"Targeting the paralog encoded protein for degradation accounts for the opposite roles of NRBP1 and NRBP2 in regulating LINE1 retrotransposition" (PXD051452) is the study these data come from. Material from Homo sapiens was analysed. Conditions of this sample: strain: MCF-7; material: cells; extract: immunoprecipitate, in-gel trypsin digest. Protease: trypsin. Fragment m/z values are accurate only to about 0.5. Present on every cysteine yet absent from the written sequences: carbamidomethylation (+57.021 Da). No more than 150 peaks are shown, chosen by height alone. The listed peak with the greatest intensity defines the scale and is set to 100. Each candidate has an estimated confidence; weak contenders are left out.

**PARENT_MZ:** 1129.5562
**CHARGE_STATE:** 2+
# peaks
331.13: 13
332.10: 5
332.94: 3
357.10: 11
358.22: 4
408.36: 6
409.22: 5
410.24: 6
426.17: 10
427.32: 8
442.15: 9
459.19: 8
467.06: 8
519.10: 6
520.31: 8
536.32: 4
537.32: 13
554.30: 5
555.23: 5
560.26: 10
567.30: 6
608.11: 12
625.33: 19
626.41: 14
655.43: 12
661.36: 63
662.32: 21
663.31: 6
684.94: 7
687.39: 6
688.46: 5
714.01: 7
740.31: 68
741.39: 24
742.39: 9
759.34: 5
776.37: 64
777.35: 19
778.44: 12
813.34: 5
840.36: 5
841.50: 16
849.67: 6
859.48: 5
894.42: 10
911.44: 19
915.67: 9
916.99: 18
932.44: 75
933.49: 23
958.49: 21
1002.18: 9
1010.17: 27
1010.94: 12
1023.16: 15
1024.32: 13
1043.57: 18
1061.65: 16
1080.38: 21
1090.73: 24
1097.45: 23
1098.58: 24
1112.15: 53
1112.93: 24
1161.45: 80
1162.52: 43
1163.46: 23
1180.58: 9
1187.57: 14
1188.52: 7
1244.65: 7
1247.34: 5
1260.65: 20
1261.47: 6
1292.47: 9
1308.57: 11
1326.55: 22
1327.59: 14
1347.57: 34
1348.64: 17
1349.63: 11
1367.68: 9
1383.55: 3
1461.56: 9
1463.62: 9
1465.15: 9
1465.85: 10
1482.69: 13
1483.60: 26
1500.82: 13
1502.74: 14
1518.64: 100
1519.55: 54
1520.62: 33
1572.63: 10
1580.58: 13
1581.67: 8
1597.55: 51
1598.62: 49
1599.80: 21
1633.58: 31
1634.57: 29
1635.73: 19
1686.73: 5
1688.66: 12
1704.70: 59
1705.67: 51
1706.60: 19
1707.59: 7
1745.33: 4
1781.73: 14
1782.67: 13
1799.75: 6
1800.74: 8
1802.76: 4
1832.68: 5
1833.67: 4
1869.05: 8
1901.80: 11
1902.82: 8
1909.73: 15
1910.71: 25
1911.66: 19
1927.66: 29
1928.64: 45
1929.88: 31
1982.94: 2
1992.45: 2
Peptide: [Delta:H(2)C(2)]-VNWKADGNSVTQGVDTTQPSK
Confidence in the match: fair
Observed mass: 2257.098 Da
Peaks accounted for: 1518.64 y15, 1161.45 y11, 932.44 y9, 740.31 b6, 776.37 y7, 661.36 y6, 1704.70 y17, 1519.55 y15 13C, 1597.55 b15, 1705.67 y17 13C, 1598.62 b15 13C, 1162.52 y11 13C, 1347.57 y13, 1633.58 y16, 1634.57 y16 13C, 1927.66 b18, 1010.17 y19 2+, 1910.71 b18-NH3, 741.39 b6 13C, 1097.45 b10, 933.49 y9 13C, 1326.55 b12, 662.32 y6 13C, 1080.38 b10-NH3, 1260.65 y12, 1911.66 b18-NH3 13C, 777.35 y7 13C, 625.33 b5, 911.44 b8, 916.99 y18 2+, 1348.64 y13 13C, 1909.73 b18-H2O, 1327.59 b12 13C, 1781.73 b17-H2O, 1482.69 b14, 331.13 y3, 1782.67 b17-H2O 13C, 1580.58 b15-NH3, 537.32 b4-NH3, 608.11 b5-NH3, 1308.57 b12-H2O, 426.17 b3, 560.26 y5, 894.42 b8-NH3, 1461.56 y14, 1180.58 b11-H2O, 442.15 y4-NH3, 1800.74 b17 13C, 459.19 y4, 1581.67 b15-NH3 13C, 1799.75 b17, 1261.47 y12 13C, 1686.73 y17-H2O, 1832.68 y18, 759.34 y7-NH3, 554.30 b4, 536.32 b4-H2O, 1833.67 y18 13C, 1383.55 b13